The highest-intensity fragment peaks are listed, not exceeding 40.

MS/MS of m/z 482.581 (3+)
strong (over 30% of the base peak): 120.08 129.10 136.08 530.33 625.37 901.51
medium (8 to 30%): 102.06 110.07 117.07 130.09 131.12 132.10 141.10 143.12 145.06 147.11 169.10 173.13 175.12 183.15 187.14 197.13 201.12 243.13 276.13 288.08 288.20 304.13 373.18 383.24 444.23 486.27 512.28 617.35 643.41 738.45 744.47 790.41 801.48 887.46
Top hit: GSDDGIYLIEHVK
How sure: very strong
Modifications: none; Backbone bonds with an ion: 7 of 12; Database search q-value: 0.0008; Protein: Uncharacterized protein (PMEA_00018363, A0AAU9X7I3); Neutral mass: 1444.721 Da
Peak labels: y_1 147.11, y_3 383.24, y_4 512.28, y_5 625.37, y_6 738.45, y_7 901.51, b_2 145.06, y_1-H2O 129.10, y_1-NH3 130.09, a_2 117.07, int DDG 288.08, Imm-E 102.06, Imm-H 110.07, Imm-Y 136.08

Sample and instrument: Species sampled: Pocillopora acuta. The sample: material: whole larvae (pool of 10); time: stage 4 settler. Protease used: trypsin. Spectra from Q Exactive HF, fragmentation method HCD.